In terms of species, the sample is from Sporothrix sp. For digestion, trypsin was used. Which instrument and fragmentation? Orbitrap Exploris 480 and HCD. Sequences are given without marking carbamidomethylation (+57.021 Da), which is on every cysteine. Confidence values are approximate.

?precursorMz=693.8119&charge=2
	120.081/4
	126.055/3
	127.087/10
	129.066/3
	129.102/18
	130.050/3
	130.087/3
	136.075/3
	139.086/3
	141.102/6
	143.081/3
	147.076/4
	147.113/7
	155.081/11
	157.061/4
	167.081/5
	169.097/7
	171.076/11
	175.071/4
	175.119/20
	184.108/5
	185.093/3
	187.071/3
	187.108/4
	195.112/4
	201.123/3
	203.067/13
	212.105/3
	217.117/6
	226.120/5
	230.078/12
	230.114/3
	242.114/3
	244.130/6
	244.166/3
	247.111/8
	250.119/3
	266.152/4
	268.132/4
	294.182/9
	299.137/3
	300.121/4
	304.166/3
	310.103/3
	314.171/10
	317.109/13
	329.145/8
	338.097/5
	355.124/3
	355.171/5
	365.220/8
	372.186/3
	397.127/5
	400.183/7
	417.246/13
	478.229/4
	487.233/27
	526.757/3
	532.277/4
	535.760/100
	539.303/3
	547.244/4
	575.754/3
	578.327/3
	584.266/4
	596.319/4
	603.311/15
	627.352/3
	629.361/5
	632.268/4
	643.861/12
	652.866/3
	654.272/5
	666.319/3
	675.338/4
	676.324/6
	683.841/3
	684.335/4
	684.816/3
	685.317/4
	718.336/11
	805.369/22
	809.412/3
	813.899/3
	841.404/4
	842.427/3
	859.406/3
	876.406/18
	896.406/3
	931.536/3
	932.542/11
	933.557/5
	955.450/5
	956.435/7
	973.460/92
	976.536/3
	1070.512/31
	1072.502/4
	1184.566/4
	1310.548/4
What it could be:
- SDNPPASDADLER (99%)
Modified residues: none
Elemental formula: C55H87N17O25
Calculated mass: 1385.6059 Da
Precursor error: +2.4 ppm
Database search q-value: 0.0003
Protein match: Eukaryotic translation initiation factor 3 subunit A (TIF32, A0ABP0BNK2)
Measured neutral mass: 1385.609 Da
Order not shown by the fragments: S1-D2
Peak assignments:
* 141.102 = internal PA-CO
* 169.097 = internal PA
* 175.071 = a2
* 175.119 = y1
* 184.108 = internal NP-CO
* 187.071 = internal DA
* 195.112 = internal PP
* 203.067 = b2
* 212.105 = internal NP
* 230.078 = internal DN
* 266.152 = internal PPA
* 304.166 = y2
* 317.109 = b3
* 417.246 = y3
* 478.229 = y9-H2O(2+)
* 487.233 = y9(2+)
* 526.757 = y10-H2O(2+)
* 532.277 = y4
* 535.760 = y10(2+)
* 584.266 = y11-NH3(2+)
* 603.311 = y5
* 718.336 = y6
* 805.369 = y7
* 876.406 = y8
* 955.450 = y9-H2O
* 956.435 = y9-NH3
* 973.460 = y9
* 1070.512 = y10
* 1184.566 = y11